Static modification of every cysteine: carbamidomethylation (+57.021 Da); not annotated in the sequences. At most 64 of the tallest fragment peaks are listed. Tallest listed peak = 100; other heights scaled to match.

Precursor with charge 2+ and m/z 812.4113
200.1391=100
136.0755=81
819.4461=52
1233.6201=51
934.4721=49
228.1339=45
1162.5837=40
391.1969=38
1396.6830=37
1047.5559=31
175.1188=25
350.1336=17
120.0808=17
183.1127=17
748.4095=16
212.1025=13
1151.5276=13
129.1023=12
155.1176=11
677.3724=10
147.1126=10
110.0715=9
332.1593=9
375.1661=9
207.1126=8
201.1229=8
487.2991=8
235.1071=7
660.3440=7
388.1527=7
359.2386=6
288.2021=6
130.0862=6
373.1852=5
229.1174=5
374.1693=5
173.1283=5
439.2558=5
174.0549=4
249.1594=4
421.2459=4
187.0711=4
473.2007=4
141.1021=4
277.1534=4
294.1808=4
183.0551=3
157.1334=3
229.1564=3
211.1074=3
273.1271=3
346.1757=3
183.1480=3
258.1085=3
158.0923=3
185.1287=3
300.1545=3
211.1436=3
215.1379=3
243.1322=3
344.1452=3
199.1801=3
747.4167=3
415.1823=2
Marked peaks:
175.1188 y1+
288.2021 y2+
359.2386 y3+
487.2991 y4+
677.3724 y5+
748.4095 y6+
819.4461 y7+
934.4721 y8+
1047.5559 y9+
1162.5837 y10+
1233.6201 y11+
1396.6830 y12+
228.1339 b2+
391.1969 b3+
158.0923 y1-NH3+
660.3440 y5-NH3+
211.1074 b2-NH3+
373.1852 b3-H2O+
374.1693 b3-NH3+
200.1391 a2+
157.1334 AL-CO internal
185.1287 AL internal
187.0711 AD internal
201.1229 DI-CO internal
207.1126 YA-CO internal
229.1174 DI internal
235.1071 YA internal
249.1594 LY-CO internal
258.1085 DAA internal
277.1534 LY internal
300.1545 ADI internal
344.1452 DID internal
350.1336 YAD internal
415.1823 ADID internal
136.0755 imm Y
Ranked matches:
1) NLYADIDAAW[+3.9949]QALR | 0.90
Modifications: oxidation to kynurenine on W10 | Formula: C72H110N20O23 | Matched intensity: 78% | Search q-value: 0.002 | Order not shown by the fragments: N1-L2

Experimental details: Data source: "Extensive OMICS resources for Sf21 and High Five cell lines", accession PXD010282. Organisms in this study: Spodoptera frugiperda and Trichoplusia ni. Enzymatic digestion was performed using trypsin. Fragments with a clear isotope pattern were recalculated as singly charged ions.